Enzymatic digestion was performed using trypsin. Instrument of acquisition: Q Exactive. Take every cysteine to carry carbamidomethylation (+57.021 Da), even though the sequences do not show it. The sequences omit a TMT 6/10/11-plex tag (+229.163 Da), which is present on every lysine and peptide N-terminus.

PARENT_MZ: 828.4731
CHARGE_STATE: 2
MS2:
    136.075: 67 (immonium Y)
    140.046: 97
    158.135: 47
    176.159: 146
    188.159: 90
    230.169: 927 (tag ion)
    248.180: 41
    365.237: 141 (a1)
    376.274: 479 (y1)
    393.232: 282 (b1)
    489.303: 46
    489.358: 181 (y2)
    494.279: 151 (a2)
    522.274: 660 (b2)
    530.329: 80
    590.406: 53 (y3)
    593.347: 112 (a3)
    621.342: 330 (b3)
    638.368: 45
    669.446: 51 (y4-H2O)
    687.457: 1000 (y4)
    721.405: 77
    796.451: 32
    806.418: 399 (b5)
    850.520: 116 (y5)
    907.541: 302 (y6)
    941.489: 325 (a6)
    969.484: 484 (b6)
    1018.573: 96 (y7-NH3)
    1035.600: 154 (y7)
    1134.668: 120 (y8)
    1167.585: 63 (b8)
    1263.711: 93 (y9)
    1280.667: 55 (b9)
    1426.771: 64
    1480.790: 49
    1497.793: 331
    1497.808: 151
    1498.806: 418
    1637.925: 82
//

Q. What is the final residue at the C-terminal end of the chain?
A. Lysine, written K.

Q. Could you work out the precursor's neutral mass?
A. Result 1654.932 Da; calc: (m/z − 1.00728) × 2.

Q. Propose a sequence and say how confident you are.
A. {"YEVQGYPTLK": "very strong"}